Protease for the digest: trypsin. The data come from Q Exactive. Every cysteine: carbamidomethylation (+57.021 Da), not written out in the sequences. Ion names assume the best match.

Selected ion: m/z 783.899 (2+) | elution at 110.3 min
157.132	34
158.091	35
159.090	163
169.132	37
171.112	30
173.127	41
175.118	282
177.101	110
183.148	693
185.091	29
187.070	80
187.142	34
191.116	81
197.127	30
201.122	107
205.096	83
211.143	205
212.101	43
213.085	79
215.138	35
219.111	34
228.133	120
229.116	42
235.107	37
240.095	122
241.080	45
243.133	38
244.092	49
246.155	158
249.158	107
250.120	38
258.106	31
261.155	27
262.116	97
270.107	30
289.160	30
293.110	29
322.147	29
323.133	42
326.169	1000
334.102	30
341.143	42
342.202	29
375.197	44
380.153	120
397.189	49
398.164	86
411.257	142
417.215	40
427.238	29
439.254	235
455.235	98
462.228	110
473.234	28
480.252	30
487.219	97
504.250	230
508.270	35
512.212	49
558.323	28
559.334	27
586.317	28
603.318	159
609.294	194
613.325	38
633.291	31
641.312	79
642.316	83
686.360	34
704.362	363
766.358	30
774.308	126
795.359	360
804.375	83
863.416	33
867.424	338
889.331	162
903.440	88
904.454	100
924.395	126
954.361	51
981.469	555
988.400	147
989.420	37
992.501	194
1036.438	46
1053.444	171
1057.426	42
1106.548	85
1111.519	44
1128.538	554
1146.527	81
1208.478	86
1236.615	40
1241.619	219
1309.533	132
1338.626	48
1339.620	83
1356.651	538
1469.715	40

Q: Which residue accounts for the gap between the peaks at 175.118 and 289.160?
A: Delta = 114.042; match: asparagine (N) (residue mass 114.043).

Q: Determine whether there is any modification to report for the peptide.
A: None to report.

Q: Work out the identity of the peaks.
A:
ion	m/z
y1+	175.118
y2+	289.160
y3+	417.215
y4+	504.250
y5+	603.318
y6+	704.362
y7+	867.424
y8+	981.469
y9+	1128.538
y10+	1241.619
y11+	1356.651
y12+	1469.715
b2+	211.143
b3+	326.169
b4+	439.254
b5+	586.317
b7+	863.416
y1-NH3+	158.091
y4-NH3+	487.219
y6-H2O+	686.360
y9-NH3+	1111.519
y11-H2O+	1338.626
y11-NH3+	1339.620
a2+	183.148
a4+	411.257
a5+	558.323
internal TV-CO	173.127
internal TV	201.122
internal ID	229.116
internal FN	262.116
internal IDL	342.202
internal LFN	375.197

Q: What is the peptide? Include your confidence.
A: PIDLFNYTVSQNR - very strong, 99%

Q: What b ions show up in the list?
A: b2, b3, b4, b5 and b7.